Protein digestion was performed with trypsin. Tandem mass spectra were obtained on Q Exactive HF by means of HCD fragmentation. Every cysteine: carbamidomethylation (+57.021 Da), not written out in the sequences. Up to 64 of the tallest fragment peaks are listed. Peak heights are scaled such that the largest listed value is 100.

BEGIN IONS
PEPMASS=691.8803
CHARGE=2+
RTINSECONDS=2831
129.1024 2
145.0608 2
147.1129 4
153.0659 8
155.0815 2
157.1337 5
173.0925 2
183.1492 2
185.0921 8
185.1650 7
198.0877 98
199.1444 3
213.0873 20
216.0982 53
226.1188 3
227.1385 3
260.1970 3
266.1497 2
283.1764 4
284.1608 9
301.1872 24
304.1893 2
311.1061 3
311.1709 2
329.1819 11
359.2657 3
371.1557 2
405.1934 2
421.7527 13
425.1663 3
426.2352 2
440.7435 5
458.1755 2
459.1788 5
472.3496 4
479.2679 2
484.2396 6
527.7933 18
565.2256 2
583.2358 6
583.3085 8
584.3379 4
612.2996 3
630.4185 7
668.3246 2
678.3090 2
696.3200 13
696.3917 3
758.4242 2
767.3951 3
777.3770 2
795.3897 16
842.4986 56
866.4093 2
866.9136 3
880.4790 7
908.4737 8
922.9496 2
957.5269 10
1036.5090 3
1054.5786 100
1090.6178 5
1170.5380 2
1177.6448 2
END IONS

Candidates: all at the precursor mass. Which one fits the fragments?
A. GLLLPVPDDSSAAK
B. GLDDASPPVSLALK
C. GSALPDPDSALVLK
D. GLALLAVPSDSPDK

Option C, GSALPDPDSALVLK. b and y ions matched in the spectrum: 1 for A, 3 for B, 16 for C and 1 for D.

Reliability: 99%
Fragment assignments: 129.1024 -> y1-18; 145.0608 -> b2; 147.1129 -> y1; 185.0921 -> PD-28 internal; 198.0877 -> b3-18; 213.0873 -> PD internal; 216.0982 -> b3; 260.1970 -> y2; 301.1872 -> a4; 311.1709 -> b4-18; 329.1819 -> b4; 359.2657 -> y3; 371.1557 -> PDSA internal; 421.7527 -> y8(2+); 425.1663 -> PDPD internal; 426.2352 -> b5; 472.3496 -> y4; 479.2679 -> y9(2+); 484.2396 -> PDSAL internal; 527.7933 -> y10(2+); 583.2358 -> PDPDSA internal; 583.3085 -> PDSALV internal; 584.3379 -> y11(2+); 630.4185 -> y6; 842.4986 -> y8; 957.5269 -> y9; 1054.5786 -> y10